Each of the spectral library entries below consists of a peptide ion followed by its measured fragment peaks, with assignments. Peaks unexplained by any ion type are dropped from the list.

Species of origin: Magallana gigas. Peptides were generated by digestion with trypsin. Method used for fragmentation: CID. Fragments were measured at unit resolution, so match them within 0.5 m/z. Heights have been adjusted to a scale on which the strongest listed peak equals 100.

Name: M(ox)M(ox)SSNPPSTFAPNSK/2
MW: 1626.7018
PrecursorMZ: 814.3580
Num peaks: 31
295.13 7 b2
382.26 4 b3
445.30 36 y4
446.43 7 y4 isotope
516.35 25 y5
517.41 7 y5 isotope
565.21 9 b5-H2O
583.28 45 b5
584.28 8 b5 isotope
663.42 12 y6
664.36 4 y6 isotope
680.20 5 b6
764.42 9 y7
765.28 4 y7 isotope
805.69 14 precursor-H2O^2
948.54 10 y9
949.60 4 y9 isotope
965.51 5 b9
1045.55 100 y10
1046.60 46 y10 isotope
1095.45 5 b10-NH3
1112.44 17 b10
1113.49 8 b10 isotope
1159.61 10 y11
1160.48 7 y11 isotope
1166.42 7 b11-NH3
1183.49 30 b11
1184.47 13 b11 isotope
1246.75 5 y12
1333.62 9 y13
1334.69 5 y13 isotope
Posterior probability: 0.99

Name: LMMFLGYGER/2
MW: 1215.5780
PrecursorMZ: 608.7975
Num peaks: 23
217.18 8 a2
245.04 14 b2
304.27 4 y2
361.32 19 y3
376.06 5 b3
486.82 13 y8^2
495.13 7 a4
505.33 5 b4-H2O
523.07 14 b4
524.31 22 y4
581.36 100 y5
582.35 3 y5 isotope
599.76 23 precursor-H2O^2
636.23 36 b5
693.33 10 b6
694.44 39 y6
838.55 3 b7-H2O
841.49 44 y7
856.31 16 b7
913.31 3 b8
972.52 80 y8
973.60 3 y8 isotope
1042.41 5 b9
Posterior probability: 0.99

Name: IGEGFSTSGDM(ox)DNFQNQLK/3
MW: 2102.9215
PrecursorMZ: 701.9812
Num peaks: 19
260.31 13 y2
502.38 45 y4
504.23 28 b5
630.43 60 y5
631.45 11 y5 isotope
655.42 16 b13-H2O^2
663.66 25 y11^2
674.37 23 b7-H2O
675.34 13 b7-H2O isotope
692.34 37 b7
728.84 10 b14-H2O^2
738.08 100 b14^2
757.40 13 y13^2
777.50 34 y6
779.41 23 b8
800.93 36 y14^2
859.19 17 b16^2
923.13 50 b17^2
979.43 71 b18^2
Posterior probability: 0.99